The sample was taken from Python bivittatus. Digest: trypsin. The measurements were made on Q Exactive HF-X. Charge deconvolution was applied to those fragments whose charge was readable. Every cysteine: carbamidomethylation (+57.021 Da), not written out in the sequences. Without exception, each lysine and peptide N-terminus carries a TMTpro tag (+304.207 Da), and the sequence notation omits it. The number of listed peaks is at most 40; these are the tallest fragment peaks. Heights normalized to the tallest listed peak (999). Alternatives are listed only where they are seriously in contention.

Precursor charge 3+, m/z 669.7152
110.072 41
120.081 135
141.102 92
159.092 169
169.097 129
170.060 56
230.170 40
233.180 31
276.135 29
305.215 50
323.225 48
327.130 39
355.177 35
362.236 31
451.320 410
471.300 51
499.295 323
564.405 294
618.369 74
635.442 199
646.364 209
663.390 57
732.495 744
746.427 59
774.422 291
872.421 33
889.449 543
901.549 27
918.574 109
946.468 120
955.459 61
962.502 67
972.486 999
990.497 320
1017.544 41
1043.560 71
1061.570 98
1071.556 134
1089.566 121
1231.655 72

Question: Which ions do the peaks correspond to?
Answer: y1 (451.32) | y2 (564.41) | y3 (635.44) | y4 (732.50) | y5 (918.57) | b1 (362.24) | b2 (499.30) | b3 (646.36) | b4 (774.42) | b5 (889.45) | b6 (990.50) | b7 (1089.57) | y5-17 (901.55) | b5-17 (872.42) | b6-18 (972.49) | b7-18 (1071.56) | a2 (471.30) | a3 (618.37) | a4 (746.43) | a6 (962.50) | a7 (1061.57) | PA-28 internal (141.10) | PA internal (169.10) | FQ internal (276.14) | WPA internal (355.18) | imm H (110.07) | imm F (120.08) | imm W (159.09) | cleaved tag (305.22)

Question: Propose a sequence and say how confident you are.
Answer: GHFQDTVWPAIK
Assignment confidence: firm, 99%
Could also be: n/a